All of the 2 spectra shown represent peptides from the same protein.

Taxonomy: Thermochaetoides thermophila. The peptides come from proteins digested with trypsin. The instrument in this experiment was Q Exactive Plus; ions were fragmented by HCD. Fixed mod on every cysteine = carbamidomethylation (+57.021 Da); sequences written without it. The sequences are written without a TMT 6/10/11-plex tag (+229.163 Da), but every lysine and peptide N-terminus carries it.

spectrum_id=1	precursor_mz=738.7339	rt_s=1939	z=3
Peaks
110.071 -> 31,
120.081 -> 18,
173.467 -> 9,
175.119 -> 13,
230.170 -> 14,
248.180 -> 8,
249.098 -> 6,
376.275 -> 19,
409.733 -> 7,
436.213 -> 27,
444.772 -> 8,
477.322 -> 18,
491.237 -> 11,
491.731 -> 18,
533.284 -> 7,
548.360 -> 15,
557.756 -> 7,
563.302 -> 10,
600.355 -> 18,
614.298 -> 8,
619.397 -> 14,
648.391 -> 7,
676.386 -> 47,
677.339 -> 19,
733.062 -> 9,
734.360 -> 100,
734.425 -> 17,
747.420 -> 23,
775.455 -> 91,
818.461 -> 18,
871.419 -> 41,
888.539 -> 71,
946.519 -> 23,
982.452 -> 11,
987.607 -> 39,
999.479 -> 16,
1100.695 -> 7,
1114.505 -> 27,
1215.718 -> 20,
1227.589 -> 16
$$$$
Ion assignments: 734.360 [y_8]; 775.455 [b_5]; 888.539 [b_6]; 676.386 [b_4]; 871.419 [y_9]; 987.607 [b_7]; 110.071 [imm H]; 436.213 [y_9^2]; 1114.505 [y_11]; 1215.718 [b_9]; 677.339 [y_7]; 120.081 [imm F]; 491.731 [y_10-17^2]; 1227.589 [y_12]; 999.479 [y_10]; 230.170 [intact tag]; 175.119 [y_1]; 982.452 [y_10-17]; 491.237 [y_10-18^2]; 563.302 [b_3]; 733.062 [p-17^3]; 614.298 [y_12^2]; 1100.695 [b_8]; 557.756 [y_11^2]; 533.284 [y_5]; 648.391 [a_4]
Matches:
1) FEGLVLVIDQHGGSGGMLR (prob. 99%)

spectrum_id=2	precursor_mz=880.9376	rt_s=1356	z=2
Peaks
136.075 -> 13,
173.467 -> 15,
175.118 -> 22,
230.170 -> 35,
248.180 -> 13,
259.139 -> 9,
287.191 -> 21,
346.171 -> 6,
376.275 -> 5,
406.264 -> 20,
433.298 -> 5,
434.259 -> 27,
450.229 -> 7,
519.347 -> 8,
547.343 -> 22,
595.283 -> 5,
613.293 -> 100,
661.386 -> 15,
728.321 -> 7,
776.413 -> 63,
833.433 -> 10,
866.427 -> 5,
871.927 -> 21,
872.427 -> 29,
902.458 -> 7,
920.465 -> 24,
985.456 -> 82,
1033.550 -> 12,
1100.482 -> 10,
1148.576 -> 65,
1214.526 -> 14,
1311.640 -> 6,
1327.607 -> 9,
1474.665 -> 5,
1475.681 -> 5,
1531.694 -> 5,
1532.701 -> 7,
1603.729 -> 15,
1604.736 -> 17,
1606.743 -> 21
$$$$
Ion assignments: 613.293 [y_5]; 985.456 [y_9]; 1148.576 [b_9]; 776.413 [b_5]; 230.170 [intact tag]; 872.427 [p-17^2]; 434.259 [b_2]; 920.465 [b_7]; 175.118 [y_1]; 547.343 [b_3]; 871.927 [p-18^2]; 287.191 [b_1]; 406.264 [a_2]; 661.386 [b_4]; 1214.526 [y_11]; 136.075 [imm Y]; 1033.550 [b_8]; 1100.482 [y_10]; 833.433 [b_6]; 1327.607 [y_12]; 259.139 [y_2-17]; 519.347 [a_3]; 902.458 [b_7-18]; 450.229 [y_4]; 728.321 [y_6]; 346.171 [y_3-17]; 1311.640 [b_10]; 595.283 [y_5-18]; 1475.681 [y_13+i]; 1474.665 [y_13]
Matches:
1) GFLNDGSIDYSSTR (prob. 99%)

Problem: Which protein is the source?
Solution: L-type lectin-like domain-containing protein (CTHT_0024750, G0S5M0, Chaetomium thermophilum).

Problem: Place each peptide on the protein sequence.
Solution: FEGLVLVIDQHGGSGGMLR (127-145), GFLNDGSIDYSSTR (146-159).

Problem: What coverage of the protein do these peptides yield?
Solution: A total of 33 of 453 residues (7%).